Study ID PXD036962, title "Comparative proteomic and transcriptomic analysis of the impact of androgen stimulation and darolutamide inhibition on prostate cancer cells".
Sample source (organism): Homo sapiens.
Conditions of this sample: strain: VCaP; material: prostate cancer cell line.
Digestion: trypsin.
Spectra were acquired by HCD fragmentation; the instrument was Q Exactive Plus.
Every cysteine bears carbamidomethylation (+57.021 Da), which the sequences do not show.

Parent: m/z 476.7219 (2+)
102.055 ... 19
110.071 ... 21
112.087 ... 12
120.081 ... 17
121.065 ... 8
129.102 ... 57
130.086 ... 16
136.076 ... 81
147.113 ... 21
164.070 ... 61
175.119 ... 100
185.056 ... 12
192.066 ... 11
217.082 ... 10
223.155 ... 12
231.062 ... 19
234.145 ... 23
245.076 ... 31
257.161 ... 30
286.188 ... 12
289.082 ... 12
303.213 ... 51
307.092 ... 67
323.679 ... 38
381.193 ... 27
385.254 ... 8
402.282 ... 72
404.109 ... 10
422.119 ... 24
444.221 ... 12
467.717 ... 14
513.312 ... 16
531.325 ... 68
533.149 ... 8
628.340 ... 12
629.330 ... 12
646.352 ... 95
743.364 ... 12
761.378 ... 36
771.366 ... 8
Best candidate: (+27.99)-YDDEVKR
Match confidence: 80%
Observed mass: 951.429 Da
Matched peaks:
ion	m/z
y(1)	175.119
y(5)	646.352
imm. Y	136.076
y(3)	402.282
y(4)	531.325
b(2)	307.092
a(1)	164.070
y(2)	303.213
y(5)++	323.679
y(6)	761.378
DE internal	245.076
y(4)-H2O++	257.161
y(6)++	381.193
b(3)	422.119
imm. E	102.055
DD internal	231.062
y(4)-H2O	513.312
precursor-H2O++	467.717
imm. R-NH3	112.087
y(2)-NH3	286.188
y(6)-H2O	743.364
y(5)-NH3	629.330
b(2)-H2O	289.082
y(5)-H2O	628.340
b(1)	192.066
b(3)-H2O	404.109
DE-CO internal	217.082
y(3)-NH3	385.254
b(4)-H2O	533.149